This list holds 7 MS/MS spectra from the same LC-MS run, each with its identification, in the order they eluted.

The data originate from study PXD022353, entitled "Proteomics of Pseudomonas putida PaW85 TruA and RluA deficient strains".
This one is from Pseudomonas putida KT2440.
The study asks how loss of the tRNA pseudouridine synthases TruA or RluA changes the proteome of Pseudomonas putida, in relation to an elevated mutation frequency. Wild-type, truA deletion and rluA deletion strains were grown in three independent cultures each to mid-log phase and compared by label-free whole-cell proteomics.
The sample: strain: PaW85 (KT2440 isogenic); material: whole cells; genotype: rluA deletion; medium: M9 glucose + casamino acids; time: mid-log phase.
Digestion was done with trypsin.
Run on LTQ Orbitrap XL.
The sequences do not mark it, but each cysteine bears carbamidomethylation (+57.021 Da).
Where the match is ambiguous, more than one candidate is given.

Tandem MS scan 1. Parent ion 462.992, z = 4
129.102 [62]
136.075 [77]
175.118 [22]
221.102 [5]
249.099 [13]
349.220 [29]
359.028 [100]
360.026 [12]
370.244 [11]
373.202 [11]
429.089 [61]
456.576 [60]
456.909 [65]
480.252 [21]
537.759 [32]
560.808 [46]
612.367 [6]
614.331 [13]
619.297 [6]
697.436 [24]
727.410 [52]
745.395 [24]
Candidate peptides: {"KQLLEYDDVANEQRK": 0.90}
Fragment assignments:
imm. Y 136.075
y1-18 129.102
y9^2 537.759
y6 745.395
y8^2 480.252
y6^2 373.202
b3 370.244
b5 612.367
y10^2 619.297

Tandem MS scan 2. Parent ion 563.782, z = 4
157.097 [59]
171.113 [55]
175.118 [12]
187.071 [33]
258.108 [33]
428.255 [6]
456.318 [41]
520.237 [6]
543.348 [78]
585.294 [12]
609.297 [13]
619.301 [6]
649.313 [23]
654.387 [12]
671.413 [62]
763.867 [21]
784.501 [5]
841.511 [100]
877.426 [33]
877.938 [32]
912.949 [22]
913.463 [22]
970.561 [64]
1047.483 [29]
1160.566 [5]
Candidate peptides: {"VAAGEAGGITQHIGAYHVETDR": 0.90}
Fragment assignments:
b2 171.113
y16^2 877.426
int(AGE) 258.108
y9 1047.483
y11^2 649.313
y17^2 912.949
y13^2 763.867
y1 175.118
y16^3 585.294
y5 619.301
y4 520.237
y10 1160.566

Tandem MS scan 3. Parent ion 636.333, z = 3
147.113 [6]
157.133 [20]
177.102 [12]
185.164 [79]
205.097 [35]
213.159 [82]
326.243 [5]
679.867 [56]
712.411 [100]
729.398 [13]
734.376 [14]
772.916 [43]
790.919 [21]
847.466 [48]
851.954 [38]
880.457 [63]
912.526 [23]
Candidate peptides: {"FGGTSVGSIERIEQVAEK": 0.90}
Fragment assignments:
y17^2 880.457
y12^2 679.867
y14^2 772.916
y16^2 851.954
b2 205.097
y13^2 729.398
a2 177.102
y1 147.113

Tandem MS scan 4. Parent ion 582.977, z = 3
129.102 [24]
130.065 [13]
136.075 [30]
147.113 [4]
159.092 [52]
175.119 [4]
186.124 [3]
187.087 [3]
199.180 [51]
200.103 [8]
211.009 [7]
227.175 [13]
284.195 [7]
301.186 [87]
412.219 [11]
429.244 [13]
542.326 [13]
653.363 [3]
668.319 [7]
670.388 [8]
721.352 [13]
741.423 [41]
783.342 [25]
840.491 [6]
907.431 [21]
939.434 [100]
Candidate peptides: {"GKGSVEYWVAQIQPGK": 0.99}
Fragment assignments:
y3 301.186
imm. W 159.092
y7 741.423
imm. Y 136.075
y1-18 129.102
b8 907.431
b5 429.244
b7 721.352
y5 542.326
b5-17 412.219
y6 670.388
int(AQ) 200.103
y8 840.491
y1 147.113
b2 186.124
y6-17 653.363

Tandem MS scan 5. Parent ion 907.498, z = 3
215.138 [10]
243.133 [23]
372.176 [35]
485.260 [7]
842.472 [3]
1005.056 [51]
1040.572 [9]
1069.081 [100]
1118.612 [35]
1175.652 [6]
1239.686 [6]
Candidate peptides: {"IEELVGAPIDIISTGPDRNETIVLR": 0.90}
Fragment assignments:
y20^2 1069.081
y18^2 1005.056
b3 372.176
y21^2 1118.612
b2 243.133
a2 215.138
y19^2 1040.572
b4 485.260
y23^2 1239.686
y15^2 842.472

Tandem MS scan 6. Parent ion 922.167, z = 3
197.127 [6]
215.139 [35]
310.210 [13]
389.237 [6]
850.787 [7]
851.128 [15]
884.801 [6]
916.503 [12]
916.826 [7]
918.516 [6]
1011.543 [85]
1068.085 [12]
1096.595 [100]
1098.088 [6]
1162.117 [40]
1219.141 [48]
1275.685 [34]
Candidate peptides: {"ITLNMGLGEAIGDKKVIEHAVADLEK": 0.90}
Fragment assignments:
y21^2 1096.595
y19^2 1011.543
y23^2 1219.141
y22^2 1162.117
b2 215.139
y24^2 1275.685
y24^3 isotope 851.128
b3-18 310.210
prec-17^3 916.503
y20^2 1068.085
y24^3 850.787
b2-18 197.127
y17^2 918.516
y3 389.237

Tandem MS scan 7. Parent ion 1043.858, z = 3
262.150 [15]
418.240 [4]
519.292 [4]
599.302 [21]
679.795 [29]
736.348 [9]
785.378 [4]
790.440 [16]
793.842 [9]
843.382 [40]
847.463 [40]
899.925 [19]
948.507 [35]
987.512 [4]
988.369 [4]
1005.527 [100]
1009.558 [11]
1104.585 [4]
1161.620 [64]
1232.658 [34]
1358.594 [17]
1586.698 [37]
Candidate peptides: {"TTGPEIWNDTDGAIDVLVAGVGTGGTITGVSR": 0.90}
Fragment assignments:
y11 1005.527
y13 1161.620
y9 847.463
b15 1586.698
y10 948.507
y14 1232.658
b6 599.302
b13 1358.594
y8 790.440
y2 262.150
y4 418.240
y11-18 987.512
b7 785.378
y12 1104.585
y5 519.292